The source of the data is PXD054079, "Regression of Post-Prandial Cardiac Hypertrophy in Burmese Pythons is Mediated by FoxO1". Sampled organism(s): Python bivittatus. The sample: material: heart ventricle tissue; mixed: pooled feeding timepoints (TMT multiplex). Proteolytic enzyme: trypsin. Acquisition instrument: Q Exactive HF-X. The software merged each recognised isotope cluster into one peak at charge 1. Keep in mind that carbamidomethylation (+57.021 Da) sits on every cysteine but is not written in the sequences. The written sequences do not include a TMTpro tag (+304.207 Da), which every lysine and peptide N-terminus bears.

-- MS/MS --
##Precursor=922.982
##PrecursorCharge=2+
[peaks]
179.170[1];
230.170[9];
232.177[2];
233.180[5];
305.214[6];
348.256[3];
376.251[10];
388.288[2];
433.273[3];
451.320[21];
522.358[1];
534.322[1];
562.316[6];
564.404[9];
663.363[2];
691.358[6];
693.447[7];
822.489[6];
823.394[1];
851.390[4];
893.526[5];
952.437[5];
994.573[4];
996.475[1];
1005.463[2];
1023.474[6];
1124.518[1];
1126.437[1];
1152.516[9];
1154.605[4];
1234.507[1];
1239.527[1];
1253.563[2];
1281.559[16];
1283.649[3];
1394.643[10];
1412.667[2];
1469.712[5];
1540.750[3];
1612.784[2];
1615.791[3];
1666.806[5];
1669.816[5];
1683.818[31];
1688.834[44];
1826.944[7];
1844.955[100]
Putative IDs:
#1 AGEECTAEEIK (confidence 0.99)
Molecular formula: C65[13C]14H131N15[15N]4O28S; Matched intensity: 67%; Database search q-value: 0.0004; Species: Python bivittatus; Observed mass: 1843.949 Da
Annotated peaks:
| m/z | ion |
|---|---|
| 305.214 | tag ion |
| 348.256 | a1 |
| 376.251 | b1 |
| 433.273 | b2 |
| 451.320 | y1 |
| 534.322 | a3 |
| 562.316 | b3 |
| 564.404 | y2 |
| 663.363 | a4 |
| 691.358 | b4 |
| 693.447 | y3 |
| 822.489 | y4 |
| 823.394 | a5 |
| 851.390 | b5 |
| 893.526 | y5 |
| 952.437 | b6 |
| 994.573 | y6 |
| 1005.463 | b7-H2O |
| 1023.474 | b7 |
| 1124.518 | a8 |
| 1152.516 | b8 |
| 1154.605 | y7 |
| 1253.563 | a9 |
| 1281.559 | b9 |
| 1283.649 | y8 |
| 1394.643 | b10 |
| 1469.712 | y10 |
| 1844.955 | parent |